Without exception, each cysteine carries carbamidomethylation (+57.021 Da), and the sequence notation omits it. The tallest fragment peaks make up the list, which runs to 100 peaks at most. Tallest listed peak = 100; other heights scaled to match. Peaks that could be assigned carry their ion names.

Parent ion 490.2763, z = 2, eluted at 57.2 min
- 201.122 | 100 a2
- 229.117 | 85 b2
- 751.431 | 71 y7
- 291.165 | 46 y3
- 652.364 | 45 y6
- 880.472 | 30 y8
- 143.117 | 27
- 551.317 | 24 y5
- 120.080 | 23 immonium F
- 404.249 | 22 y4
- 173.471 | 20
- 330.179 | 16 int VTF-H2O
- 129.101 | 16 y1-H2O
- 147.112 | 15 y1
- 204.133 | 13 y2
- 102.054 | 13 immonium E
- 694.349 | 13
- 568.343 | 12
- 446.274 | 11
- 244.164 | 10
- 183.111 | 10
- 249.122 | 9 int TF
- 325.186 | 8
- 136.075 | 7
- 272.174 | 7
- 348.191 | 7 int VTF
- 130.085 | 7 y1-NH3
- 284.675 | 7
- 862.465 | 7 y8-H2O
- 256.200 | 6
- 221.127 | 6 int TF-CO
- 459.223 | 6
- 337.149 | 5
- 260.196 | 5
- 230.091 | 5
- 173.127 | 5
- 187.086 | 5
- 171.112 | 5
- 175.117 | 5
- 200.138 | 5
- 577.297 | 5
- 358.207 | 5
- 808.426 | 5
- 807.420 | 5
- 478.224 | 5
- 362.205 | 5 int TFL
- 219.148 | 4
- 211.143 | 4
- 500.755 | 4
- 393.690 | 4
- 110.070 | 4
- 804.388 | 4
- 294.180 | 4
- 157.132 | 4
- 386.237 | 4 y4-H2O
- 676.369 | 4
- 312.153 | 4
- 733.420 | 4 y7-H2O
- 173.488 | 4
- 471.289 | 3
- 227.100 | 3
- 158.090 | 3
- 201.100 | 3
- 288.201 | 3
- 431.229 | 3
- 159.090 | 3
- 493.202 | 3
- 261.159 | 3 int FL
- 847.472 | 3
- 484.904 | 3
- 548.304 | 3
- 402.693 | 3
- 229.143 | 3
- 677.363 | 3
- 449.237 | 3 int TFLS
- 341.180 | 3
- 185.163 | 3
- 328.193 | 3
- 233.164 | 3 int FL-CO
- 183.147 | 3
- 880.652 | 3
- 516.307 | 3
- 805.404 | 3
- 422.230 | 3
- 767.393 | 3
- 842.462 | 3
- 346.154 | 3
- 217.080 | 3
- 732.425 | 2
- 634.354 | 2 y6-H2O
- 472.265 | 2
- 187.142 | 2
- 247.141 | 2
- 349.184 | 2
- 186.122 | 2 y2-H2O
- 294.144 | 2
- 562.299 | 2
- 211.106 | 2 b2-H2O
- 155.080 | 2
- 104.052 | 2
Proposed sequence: VEVTFLSGK
Probability: 99%
PTMs: none | Calculated mass: 978.5386 Da | Share of listed intensity explained: 63% | Backbone bonds with an ion: 8 of 8 | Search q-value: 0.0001 | Taxon: Labeo rohita | Neutral mass: 978.538 Da

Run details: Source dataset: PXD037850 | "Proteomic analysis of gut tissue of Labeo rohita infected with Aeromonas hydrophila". The sample is from Labeo rohita. Sample details: material: intestine tissue; treatment: vehicle (PBS injection); time: 48 hours post infection. Protein cleavage by trypsin. The measurements used Orbitrap Fusion as the mass spectrometer and HCD for fragmentation.